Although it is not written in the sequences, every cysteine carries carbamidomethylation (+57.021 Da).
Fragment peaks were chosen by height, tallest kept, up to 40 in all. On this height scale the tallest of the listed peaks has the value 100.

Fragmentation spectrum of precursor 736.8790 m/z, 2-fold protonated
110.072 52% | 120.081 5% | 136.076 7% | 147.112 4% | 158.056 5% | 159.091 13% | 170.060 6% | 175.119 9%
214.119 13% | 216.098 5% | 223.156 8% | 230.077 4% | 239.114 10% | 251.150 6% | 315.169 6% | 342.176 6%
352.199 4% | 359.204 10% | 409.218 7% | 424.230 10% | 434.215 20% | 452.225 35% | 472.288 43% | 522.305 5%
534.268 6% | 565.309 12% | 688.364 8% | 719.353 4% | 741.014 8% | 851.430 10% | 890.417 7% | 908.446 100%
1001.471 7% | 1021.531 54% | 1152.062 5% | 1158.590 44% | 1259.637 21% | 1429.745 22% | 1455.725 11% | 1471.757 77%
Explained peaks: 175.119 y1 +R, 359.204 y3 +PS, 472.288 y4 +L, 688.364 y6 +TD, 851.430 y7 +Y, 908.446 y8 +G, 1021.531 y9 +I, 1158.590 y10 +H, 1259.637 y11 +T, 214.119 b2 +(+43.01)-GI, 315.169 b3 +T, 452.225 b4 +H, 565.309 b5 +I, 1001.471 b9, 342.176 y3-NH3, 434.215 b4-H2O, 424.230 a4, 223.156 internal HI-CO, 239.114 internal TH, 251.150 internal HI, 352.199 internal ITH, 409.218 internal THIG, 110.072 Imm-H, 136.076 Imm-Y
Leading candidate: (+43.01)-GITHIGYTDLPSR
Posterior probability: 90%
Also possible: -
Modifications: carbamylation on the N-terminus
Precursor error: +1.0 ppm
Taxon: Rattus norvegicus
Stretches of unproven order: G1-I2, T8-D9, P11-S12

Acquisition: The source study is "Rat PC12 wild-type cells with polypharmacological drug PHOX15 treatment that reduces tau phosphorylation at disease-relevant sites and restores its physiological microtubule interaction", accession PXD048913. Derived from Rattus norvegicus. NGF-differentiated PC12 cells were lysed in 8 M urea, reduced, alkylated and digested with trypsin/Lys-C; phosphopeptides were enriched with TiO2. Nano-LC on a PepMap C18 column, 180 min gradient, Q Exactive, label-free quantification. For digestion, trypsin was used. For these measurements the instrument was Q Exactive.